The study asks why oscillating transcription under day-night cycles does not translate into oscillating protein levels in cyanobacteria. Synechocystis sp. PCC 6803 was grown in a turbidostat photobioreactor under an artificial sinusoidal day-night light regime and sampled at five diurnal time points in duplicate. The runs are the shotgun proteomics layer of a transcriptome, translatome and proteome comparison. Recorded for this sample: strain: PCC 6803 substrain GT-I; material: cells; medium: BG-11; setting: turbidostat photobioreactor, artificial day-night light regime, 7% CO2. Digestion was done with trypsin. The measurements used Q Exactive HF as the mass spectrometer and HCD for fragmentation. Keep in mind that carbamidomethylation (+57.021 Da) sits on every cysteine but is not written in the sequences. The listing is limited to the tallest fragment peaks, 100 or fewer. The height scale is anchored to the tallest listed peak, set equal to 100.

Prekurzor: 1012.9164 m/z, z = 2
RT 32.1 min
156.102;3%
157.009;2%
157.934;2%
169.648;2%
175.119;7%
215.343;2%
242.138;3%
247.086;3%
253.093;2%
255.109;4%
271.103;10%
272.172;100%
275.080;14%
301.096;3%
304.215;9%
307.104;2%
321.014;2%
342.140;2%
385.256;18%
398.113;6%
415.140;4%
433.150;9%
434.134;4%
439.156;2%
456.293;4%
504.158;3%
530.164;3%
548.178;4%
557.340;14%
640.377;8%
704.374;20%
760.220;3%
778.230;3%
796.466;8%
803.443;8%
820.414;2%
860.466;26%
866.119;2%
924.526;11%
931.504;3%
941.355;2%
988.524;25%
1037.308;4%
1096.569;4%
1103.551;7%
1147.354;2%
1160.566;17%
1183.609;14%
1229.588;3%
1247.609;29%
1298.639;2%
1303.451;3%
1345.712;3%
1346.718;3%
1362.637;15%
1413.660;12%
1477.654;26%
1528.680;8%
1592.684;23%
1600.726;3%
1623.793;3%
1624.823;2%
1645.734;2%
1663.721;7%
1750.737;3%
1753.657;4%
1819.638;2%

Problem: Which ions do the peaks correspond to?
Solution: 175.119 -> y1, 247.086 -> a3, 272.172 -> y2, 275.080 -> b3, 385.256 -> y3, 415.140 -> b5-H2O, 433.150 -> b5, 434.134 -> internal CSAD, 456.293 -> y4, 530.164 -> b6-H2O, 548.178 -> b6, 557.340 -> y5, 640.377 -> y6-CH4SO, 704.374 -> y6, 760.220 -> b8-H2O, 778.230 -> b8, 796.466 -> y8-CH4SO, 803.443 -> y7, 860.466 -> y8, 924.526 -> y10-CH4SO, 931.504 -> y9, 988.524 -> y10, 1037.308 -> b11, 1096.569 -> y12-CH4SO, 1103.551 -> y11, 1147.354 -> b13-H2O, 1160.566 -> y12, 1183.609 -> y13-CH4SO, 1229.588 -> y13-H2O, 1247.609 -> y13, 1298.639 -> y14-CH4SO, 1303.451 -> b15-H2O, 1362.637 -> y14, 1413.660 -> y15-CH4SO, 1477.654 -> y15, 1528.680 -> y16-CH4SO, 1592.684 -> y16, 1663.721 -> y17, 1753.657 -> b19

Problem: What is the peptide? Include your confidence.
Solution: GGCSADN(+0.98)DSGDGAGVM(+15.99)TAIPR
Conf.: 99%

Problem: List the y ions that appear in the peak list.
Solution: y1, y2, y3, y4, y5, y6, y7, y8, y9, y10, y11, y12, y13, y14, y15, y16 and y17.

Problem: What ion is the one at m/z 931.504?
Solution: Peak at m/z 931.504, assigned y9: the last 9 residues (AGVMTAIPR), charge 1+.